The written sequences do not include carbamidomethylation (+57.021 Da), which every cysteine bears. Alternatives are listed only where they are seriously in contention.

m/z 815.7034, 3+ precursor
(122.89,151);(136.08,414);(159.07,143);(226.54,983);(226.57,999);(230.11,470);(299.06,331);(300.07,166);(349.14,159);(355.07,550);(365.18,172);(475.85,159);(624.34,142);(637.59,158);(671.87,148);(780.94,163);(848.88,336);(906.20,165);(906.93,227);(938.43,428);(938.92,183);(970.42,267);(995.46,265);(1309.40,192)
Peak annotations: 938.43 is y7, 848.88 is y15++, 970.42 is y17++ +NE, 159.07 is b2 +TG, 230.11 is b3 +A, 136.08 is immonium Y
Likeliest peptide: TGAYLNESGCGNVIASERPM[Oxidation]M[Oxidation]R - tentative
Measured neutral mass: 2444.088 Da

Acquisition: Sample conditions: organism: Fervidobacterium sp; strain: DSM 21710; genome: CP126500. Proteins were cut into peptides with trypsin. Spectrometer: Orbitrap Exploris 480.